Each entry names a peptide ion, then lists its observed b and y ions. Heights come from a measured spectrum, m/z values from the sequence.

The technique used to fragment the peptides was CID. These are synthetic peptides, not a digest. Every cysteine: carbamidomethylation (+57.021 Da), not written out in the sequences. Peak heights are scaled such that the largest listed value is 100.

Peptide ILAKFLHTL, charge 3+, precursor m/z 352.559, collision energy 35
132.102 1 y1
185.608 1 y3²⁺
213.657 1 b4²⁺
227.175 11 b2
233.150 3 y2
242.150 1 y4²⁺
287.192 1 b5²⁺
298.213 1 b3
315.684 3 y5²⁺
343.734 1 b6²⁺
370.208 2 y3
412.263 1 b7²⁺
415.250 100 y7²⁺
426.307 1 b4
462.787 28 b8²⁺
471.792 97 y8²⁺
483.293 1 y4
573.376 1 b5
630.361 4 y5
686.460 1 b6
758.456 1 y6
823.519 1 b7
829.493 1 y7

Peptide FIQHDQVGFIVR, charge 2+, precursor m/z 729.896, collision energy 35
261.160 3 b2
274.187 3 y2
385.185 1 b6²⁺
387.271 8 y3
389.218 7 b3
409.748 1 y7²⁺
463.230 1 b8²⁺
467.261 1 y8²⁺
526.277 8 b4
534.340 6 y4
535.791 29 y9²⁺
536.764 1 b9²⁺
591.361 100 y5
593.306 2 b10²⁺
599.820 19 y10²⁺
641.304 21 b5
642.840 1 b11²⁺
656.362 6 y11²⁺
690.430 18 y6
769.363 9 b6
818.488 29 y7
868.431 18 b7
925.453 3 b8
933.515 46 y8
1070.574 50 y9
1072.521 8 b9
1185.605 5 b10
1198.633 10 y10
1284.674 8 b11
1311.717 1 y11

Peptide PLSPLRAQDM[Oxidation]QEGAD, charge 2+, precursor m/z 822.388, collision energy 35
262.103 1 y3
298.176 20 b3
368.229 3 b7²⁺
391.146 12 y4
395.229 1 b4
432.259 1 b8²⁺
489.772 1 b9²⁺
508.313 5 b5
519.205 11 y5
563.290 4 b10²⁺
568.735 1 y10²⁺
625.278 3 y11²⁺
664.414 34 b6
666.240 32 y6
673.804 22 y12²⁺
691.840 100 b12²⁺
717.320 53 y13²⁺
720.351 48 b13²⁺
735.451 22 b7
773.862 4 y14²⁺
863.510 59 b8
909.325 5 y8
978.537 80 b9
980.363 15 y9
1125.572 30 b10
1136.464 14 y10
1249.548 3 y11
1253.631 27 b11
1346.600 48 y12
1382.673 5 b12
1433.633 27 y13
1439.695 1 b13
1510.732 1 b14
1546.717 1 y14

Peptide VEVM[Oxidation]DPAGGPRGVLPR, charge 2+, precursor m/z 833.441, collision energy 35
272.172 1 y2
328.187 1 b3
385.256 1 y3
426.264 1 y8²⁺
454.775 1 y9²⁺
475.222 4 b4
484.324 1 y4
490.293 1 y10²⁺
538.820 100 y11²⁺
541.346 2 y5
563.271 1 b11²⁺
590.249 2 b5
596.333 1 y12²⁺
641.316 1 b13²⁺
669.851 1 y13²⁺
687.302 4 b6
697.447 1 y6
719.385 9 y14²⁺
746.385 1 b15²⁺
758.339 1 b7
794.500 1 y7
815.360 15 b8
851.521 1 y8
872.382 1 b9
908.542 1 y9
969.435 1 b10
979.580 1 y10
1076.632 2 y11
1125.536 2 b11
1182.557 1 b12
1191.659 3 y12
1281.626 1 b13
1394.710 1 b14
1491.762 1 b15

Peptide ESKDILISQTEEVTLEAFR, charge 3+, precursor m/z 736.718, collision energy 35
217.082 1 b2
230.606 1 b4²⁺
287.148 1 b5²⁺
318.179 1 y5²⁺
322.187 26 y2
345.177 4 b3
368.703 4 y6²⁺
393.224 50 y3
400.232 1 b7²⁺
418.237 3 y7²⁺
460.204 6 b4
482.759 3 y8²⁺
507.777 3 b9²⁺
522.267 100 y4
547.280 4 y9²⁺
558.301 14 b10²⁺
573.288 15 b5
597.804 8 y10²⁺
622.822 18 b11²⁺
635.351 61 y5
661.833 14 y11²⁺
686.372 19 b6
687.343 51 b12²⁺
705.349 70 y12²⁺
736.399 1 y6
736.878 1 b13²⁺
761.891 10 y13²⁺
787.401 68 b14²⁺
799.456 66 b7
818.433 10 y14²⁺
835.467 75 y7
843.943 44 b15²⁺
874.975 4 y15²⁺
886.488 11 b8
908.465 43 b16²⁺
932.489 3 y16²⁺
943.983 50 b17²⁺
964.510 42 y8
996.536 7 y17²⁺
1014.547 9 b9
1017.518 25 b18²⁺
1040.052 1 y18²⁺
1093.552 18 y9
1115.594 5 b10
1194.600 13 y10
1244.637 3 b11
1322.659 1 y11
1373.679 2 b12
1409.691 3 y12
1472.748 2 b13
1573.796 1 b14
1635.859 1 y14

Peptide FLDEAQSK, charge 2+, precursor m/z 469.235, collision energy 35
147.113 1 y1
217.124 1 y4²⁺
234.145 14 y2
261.160 44 b2
339.159 1 y6²⁺
362.203 3 y3
376.187 10 b3
395.701 2 y7²⁺
433.241 11 y4
505.229 4 b4
562.283 14 y5
576.266 2 b5
677.310 100 y6
704.325 3 b6
790.394 9 y7
791.357 5 b7

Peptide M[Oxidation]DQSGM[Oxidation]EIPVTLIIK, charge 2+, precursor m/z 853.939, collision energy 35
260.197 1 y2
263.070 1 b2
373.281 8 y3
391.128 5 b3
392.271 1 y7²⁺
478.160 4 b4
486.365 4 y4
513.334 1 y9²⁺
535.182 1 b5
587.413 11 y5
615.362 1 y11²⁺
658.878 6 y12²⁺
682.217 3 b6
686.481 2 y6
722.908 8 y13²⁺
780.421 1 y14²⁺
783.534 100 y7
811.260 7 b7
896.618 18 y8
924.344 33 b8
1021.396 1 b9
1025.661 14 y9
1120.465 7 b10
1172.696 6 y10
1221.513 3 b11
1229.717 16 y11
1316.749 18 y12
1334.597 6 b12
1444.808 1 y13
1447.681 4 b13
1559.835 1 y14
1560.765 3 b14

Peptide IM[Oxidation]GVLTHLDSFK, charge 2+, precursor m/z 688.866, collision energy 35
261.127 26 b2
294.181 6 y2
318.148 17 b3
381.213 32 y3
417.217 26 b4
424.219 7 y7²⁺
441.249 4 b8²⁺
496.240 25 y4
530.295 16 y9²⁺
530.301 16 b5
542.279 37 b10²⁺
609.324 25 y5
631.348 19 b6
632.324 81 y11²⁺
746.383 29 y6
768.407 14 b7
847.431 57 y7
881.491 14 b8
960.515 100 y8
996.518 33 b9
1059.583 11 y9
1083.550 13 b10
1116.605 79 y10
1230.619 20 b11

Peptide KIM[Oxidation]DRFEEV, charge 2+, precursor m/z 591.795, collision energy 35
242.186 5 b2
247.129 2 y2
330.679 2 b5²⁺
340.174 2 y5²⁺
376.171 5 y3
389.222 2 b3
404.213 5 b6²⁺
468.734 43 b7²⁺
471.205 1 y7²⁺
504.249 24 b4
523.240 2 y4
527.747 10 y8²⁺
533.255 100 b8²⁺
660.350 6 b5
679.341 38 y5
794.368 17 y6
807.418 4 b6
936.461 10 b7
941.403 42 y7
1054.487 33 y8
1065.503 3 b8

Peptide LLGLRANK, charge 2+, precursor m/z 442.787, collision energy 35
147.113 2 y1
227.175 16 b2
261.156 1 y2
277.195 1 b5²⁺
284.197 4 b3
312.713 1 b6²⁺
329.703 24 y6²⁺
332.193 2 y3
386.245 34 y7²⁺
397.281 1 b4
488.294 5 y4
553.382 2 b5
601.378 4 y5
624.419 3 b6
658.399 100 y6
738.462 13 b7
771.484 7 y7

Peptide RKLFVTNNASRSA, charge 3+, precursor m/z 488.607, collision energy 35
143.105 1 b2²⁺
167.098 1 y3²⁺
177.087 5 y2
246.132 3 y5²⁺
273.182 4 b4²⁺
285.203 3 b2
303.154 5 y6²⁺
322.716 17 b5²⁺
333.188 9 y3
360.175 18 y7²⁺
373.240 17 b6²⁺
398.287 20 b3
410.699 23 y8²⁺
420.220 100 y4
430.261 45 b7²⁺
460.233 15 y9²⁺
491.257 4 y5
522.801 22 b9²⁺
533.767 3 y10²⁺
545.356 10 b4
566.317 5 b10²⁺
590.309 3 y11²⁺
605.300 90 y6
644.368 44 b11²⁺
644.424 44 b5
654.357 4 y12²⁺
687.884 56 b12²⁺
719.343 49 y7
745.472 16 b6
820.391 22 y8
859.515 7 b7
919.459 2 y9
1066.528 1 y10
1179.612 1 y11

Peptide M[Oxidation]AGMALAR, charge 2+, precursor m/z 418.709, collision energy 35
175.119 5 y1
219.080 40 b2
246.156 16 y2
276.101 14 b3
281.163 1 y5²⁺
309.673 1 y6²⁺
345.192 1 y7²⁺
359.240 30 y3
407.142 18 b4
430.277 51 y4
478.179 8 b5
561.318 22 y5
591.263 7 b6
618.339 100 y6
662.300 4 b7
689.376 12 y7

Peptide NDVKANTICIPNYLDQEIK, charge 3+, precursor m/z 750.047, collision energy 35
229.124 1 b4²⁺
230.077 2 b2
259.153 1 y4²⁺
260.197 2 y2
329.146 4 b3
372.188 2 b7²⁺
373.208 1 y6²⁺
389.239 3 y3
428.730 3 b8²⁺
457.241 3 b4
508.745 17 b9²⁺
511.761 5 y8²⁺
517.298 6 y4
528.278 5 b5
560.288 100 y9²⁺
565.287 21 b10²⁺
613.814 3 b11²⁺
616.830 18 y10²⁺
632.325 16 y5
642.321 5 b6
670.835 3 b12²⁺
696.845 31 y11²⁺
743.368 8 b7
745.409 1 y6
752.367 1 b13²⁺
803.911 5 y13²⁺
808.909 5 b14²⁺
856.452 19 b8
860.932 5 y14²⁺
866.422 5 b15²⁺
908.472 9 y7
930.451 7 b16²⁺
1010.033 9 y17²⁺
1016.483 17 b9
1022.515 5 y8
1067.546 2 y18²⁺
1119.568 85 y9
1129.567 40 b10
1226.620 1 b11
1232.652 7 y10
1392.683 9 y11

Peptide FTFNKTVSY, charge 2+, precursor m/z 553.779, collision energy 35
182.081 29 y1
249.123 30 b2
269.113 81 y2
299.166 1 y5²⁺
356.187 1 y6²⁺
368.182 4 y3
370.192 1 b6²⁺
396.192 2 b3
419.727 1 b7²⁺
429.721 16 y7²⁺
463.243 15 b8²⁺
469.229 6 y4
480.245 4 y8²⁺
510.235 6 b4
597.324 10 y5
638.330 8 b5
711.367 23 y6
739.377 9 b6
838.446 100 b7
858.436 94 y7
925.478 55 b8
959.483 6 y8